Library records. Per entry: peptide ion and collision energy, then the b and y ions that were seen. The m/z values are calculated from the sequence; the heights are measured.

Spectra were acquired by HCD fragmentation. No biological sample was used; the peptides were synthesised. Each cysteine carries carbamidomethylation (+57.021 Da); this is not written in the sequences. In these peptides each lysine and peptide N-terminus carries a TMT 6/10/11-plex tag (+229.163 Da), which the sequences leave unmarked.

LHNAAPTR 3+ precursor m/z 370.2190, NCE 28
(175.119, 14.0) (y1)
(187.113, 16.0) (y3++)
(240.660, 21.0) (b2++)
(276.167, 5.0) (y2)
(297.682, 100.0) (b3++)
(333.200, 51.0) (b4++)
(343.254, 24.0) (b1)
(368.719, 6.0) (b5++)
(373.219, 76.0) (y3)
(444.257, 37.0) (y4)
(480.313, 39.0) (b2)
(515.294, 20.0) (y5)
(594.356, 4.0) (b3)
(629.337, 12.0) (y6)
(665.393, 3.0) (b4)

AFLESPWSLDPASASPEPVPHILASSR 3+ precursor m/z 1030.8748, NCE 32
(175.119, 6.0) (y1)
(262.151, 4.0) (y2)
(301.207, 11.0) (b1)
(349.183, 13.0) (y3)
(392.227, 8.0) (y7++)
(420.220, 19.0) (y4)
(440.754, 62.0) (y8++)
(448.276, 16.0) (b2)
(533.304, 34.0) (y5)
(538.814, 28.0) (y10++)
(561.360, 21.0) (b3)
(603.336, 2.0) (y11++)
(646.388, 19.0) (y6)
(651.862, 31.0) (y12++)
(690.402, 52.0) (b4)
(695.378, 20.0) (y13++)
(730.896, 2.0) (y14++)
(774.412, 6.0) (y15++)
(777.434, 100.0) (b5)
(783.447, 6.0) (y7)
(858.457, 32.0) (y17++)
(874.487, 2.0) (b6)
(880.500, 74.0) (y8)
(915.971, 2.0) (y18++)
(979.568, 4.0) (y9)
(1060.567, 25.0) (b7)
(1076.621, 47.0) (y10)
(1147.599, 16.0) (b8)
(1205.664, 6.0) (y11)
(1223.118, 3.0) (b21++)
(1260.683, 12.0) (b9)
(1279.660, 1.0) (b22++)
(1302.716, 76.0) (y12)
(1371.721, 1.0) (b24++)
(1375.710, 65.0) (b10)
(1389.749, 21.0) (y13)
(1460.786, 8.0) (y14)
(1543.799, 3.0) (b12)
(1547.818, 6.0) (y15)
(1618.855, 2.0) (y16)
(1715.907, 8.0) (y17)
(1788.901, 1.0) (b15)

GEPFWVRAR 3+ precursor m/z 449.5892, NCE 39
(175.119, 25.0) (y1)
(201.632, 1.0) (y3++)
(246.156, 11.0) (y2)
(251.166, 3.0) (y4++)
(287.192, 11.0) (b1)
(344.206, 6.0) (y5++)
(402.257, 3.0) (y3)
(416.234, 100.0) (b2)
(417.740, 2.0) (y6++)
(466.267, 56.0) (y7++)
(501.326, 5.0) (y4)
(513.287, 19.0) (b3)
(530.788, 2.0) (y8++)
(551.306, 5.0) (b7++)
(586.824, 3.0) (b8++)
(660.355, 26.0) (b4)
(687.405, 5.0) (y5)
(834.473, 2.0) (y6)
(846.435, 2.0) (b5)
(931.526, 2.0) (y7)
(945.503, 1.0) (b6)

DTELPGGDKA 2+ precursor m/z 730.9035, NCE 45
(345.197, 64.0) (b1)
(446.245, 38.0) (b2)
(447.313, 47.0) (y2)
(562.340, 3.0) (y3)
(575.287, 100.0) (b3)
(619.361, 5.0) (y4)
(676.383, 8.0) (y5)
(688.371, 16.0) (b4)
(773.435, 29.0) (y6)
(785.424, 1.0) (b5)
(886.520, 3.0) (y7)
(1014.494, 2.0) (b8)

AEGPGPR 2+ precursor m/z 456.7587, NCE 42
(175.119, 100.0) (y1)
(272.172, 14.0) (y2)
(301.207, 22.0) (b1)
(426.246, 11.0) (y4)
(430.250, 35.0) (b2)
(483.267, 43.0) (y5)
(487.271, 84.0) (b3)
(584.324, 12.0) (b4)
(612.310, 7.0) (y6)
(641.346, 35.0) (b5)

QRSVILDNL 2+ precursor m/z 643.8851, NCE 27
(246.145, 4.0) (y2)
(350.719, 1.0) (b4++)
(358.229, 1.0) (b1)
(361.172, 2.0) (y3)
(407.261, 4.0) (b5++)
(463.803, 7.0) (b6++)
(474.256, 2.0) (y4)
(514.330, 1.0) (b2)
(521.316, 100.0) (b7++)
(578.338, 26.0) (b8++)
(587.340, 36.0) (y5)
(700.430, 1.0) (b4)
(813.514, 3.0) (b5)
(926.598, 3.0) (b6)
(1041.625, 3.0) (b7)

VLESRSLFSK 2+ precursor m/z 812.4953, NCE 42
(329.239, 93.0) (b1)
(376.276, 100.0) (y1)
(407.753, 3.0) (b5++)
(442.323, 46.0) (b2)
(463.308, 38.0) (y2)
(527.316, 23.0) (y7++)
(571.365, 45.0) (b3)
(610.376, 32.0) (y3)
(658.397, 11.0) (b4)
(723.460, 12.0) (y4)
(810.492, 23.0) (y5)
(814.498, 14.0) (b5)
(901.530, 4.0) (b6)
(1053.625, 10.0) (y7)
(1248.715, 8.0) (b9)
(1295.752, 9.0) (y9)

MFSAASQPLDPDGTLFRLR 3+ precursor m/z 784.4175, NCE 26
(175.119, 2.0) (y1)
(361.211, 1.0) (b1)
(431.767, 35.0) (y7++)
(508.279, 1.0) (b2)
(537.806, 100.0) (y9++)
(595.311, 2.0) (b3)
(666.348, 2.0) (b4)
(700.388, 3.0) (y12++)
(737.385, 3.0) (b5)
(824.417, 2.0) (b6)
(952.476, 6.0) (b7)
(996.021, 1.0) (y18++)
(1074.605, 1.0) (y9)
(1277.640, 15.0) (b10)
(1489.719, 3.0) (b12)

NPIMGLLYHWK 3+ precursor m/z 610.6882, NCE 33
(344.213, 16.0) (b1)
(350.211, 69.0) (y3++)
(376.276, 42.0) (y1)
(431.742, 21.0) (y4++)
(488.284, 7.0) (y5++)
(544.826, 2.0) (y6++)
(554.350, 8.0) (b3)
(562.355, 100.0) (y2)
(573.337, 3.0) (y7++)
(634.855, 20.0) (b9++)
(638.857, 2.0) (y8++)
(685.390, 6.0) (b4)
(699.414, 39.0) (y3)
(727.894, 5.0) (b10++)
(742.412, 29.0) (b5)
(743.926, 9.0) (y10++)
(855.496, 32.0) (b6)
(862.477, 16.0) (y4)
(968.580, 27.0) (b7)
(975.561, 3.0) (y5)
(1131.643, 19.0) (b8)
(1145.667, 1.0) (y7)

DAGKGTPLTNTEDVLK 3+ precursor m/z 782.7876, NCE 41
(345.197, 46.0) (b1)
(376.276, 100.0) (y1)
(415.760, 9.0) (b4++)
(416.234, 12.0) (b2)
(444.271, 20.0) (b5++)
(473.256, 11.0) (b3)
(489.360, 68.0) (y2)
(494.795, 53.0) (b6++)
(543.321, 11.0) (b7++)
(588.428, 55.0) (y3)
(599.863, 33.0) (b8++)
(650.387, 14.0) (b9++)
(703.455, 32.0) (y4)
(707.409, 22.0) (b10++)
(730.414, 7.0) (y11++)
(757.933, 5.0) (b11++)
(758.925, 1.0) (y12++)
(822.454, 7.0) (b12++)
(830.514, 10.0) (b4)
(832.498, 23.0) (y5)
(879.967, 30.0) (b13++)
(887.535, 13.0) (b5)
(929.502, 4.0) (b14++)
(933.545, 15.0) (y6)
(988.583, 13.0) (b6)
(1001.583, 3.0) (y15++)
(1047.588, 13.0) (y7)
(1085.635, 2.0) (b7)
(1148.636, 9.0) (y8)
(1198.720, 4.0) (b8)
(1261.720, 2.0) (y9)
(1358.773, 8.0) (y10)
(1413.810, 1.0) (b10)
(1516.842, 1.0) (y12)
(1758.927, 1.0) (b13)